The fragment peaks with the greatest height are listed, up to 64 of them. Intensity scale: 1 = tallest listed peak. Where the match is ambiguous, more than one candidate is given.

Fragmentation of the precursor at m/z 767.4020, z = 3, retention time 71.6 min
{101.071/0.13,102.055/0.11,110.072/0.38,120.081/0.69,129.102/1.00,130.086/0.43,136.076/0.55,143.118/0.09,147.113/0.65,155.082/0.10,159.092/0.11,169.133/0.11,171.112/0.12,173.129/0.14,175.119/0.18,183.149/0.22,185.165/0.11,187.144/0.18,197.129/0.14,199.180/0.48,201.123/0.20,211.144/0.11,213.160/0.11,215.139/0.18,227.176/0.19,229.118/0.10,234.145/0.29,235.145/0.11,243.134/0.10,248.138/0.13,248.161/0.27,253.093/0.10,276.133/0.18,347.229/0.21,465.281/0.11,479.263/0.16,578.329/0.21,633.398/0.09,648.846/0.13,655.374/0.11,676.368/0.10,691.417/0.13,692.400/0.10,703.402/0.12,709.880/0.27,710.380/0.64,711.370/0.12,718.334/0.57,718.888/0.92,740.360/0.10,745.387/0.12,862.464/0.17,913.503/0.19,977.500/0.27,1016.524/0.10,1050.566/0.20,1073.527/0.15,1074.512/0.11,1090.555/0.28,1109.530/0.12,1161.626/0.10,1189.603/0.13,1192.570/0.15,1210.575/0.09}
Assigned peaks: 129.102: y(1)-H2O | 718.888: b(13)-H2O 2+ | 147.113: y(1) | 718.334: y(7) | 136.076: imm. Y | 199.180: a(2) | 130.086: y(1)-NH3 | 110.072: imm. H | 234.145: y(2) | 578.329: b(5) | 227.176: b(2) | 479.263: b(4) | 691.417: b(6) | 101.071: imm. Q | 102.055: imm. E | 1016.524: y(10)
Candidate peptides: {"LLDHVLIEMGYGLKPSGQDSK": 0.90}
Formula: C102H166N26O32S
Theoretical neutral mass: 2299.1882 Da
Backbone bonds with an ion: 8 of 20
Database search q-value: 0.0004
Precursor neutral mass: 2299.184 Da

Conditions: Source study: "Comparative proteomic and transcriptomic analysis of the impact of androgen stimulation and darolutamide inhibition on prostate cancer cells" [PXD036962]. The origin of the sample is Homo sapiens. Sample details: strain: VCaP; material: prostate cancer cell line. Proteins were subjected to digestion with trypsin. Note that the data were acquired on Q Exactive Plus with HCD fragmentation.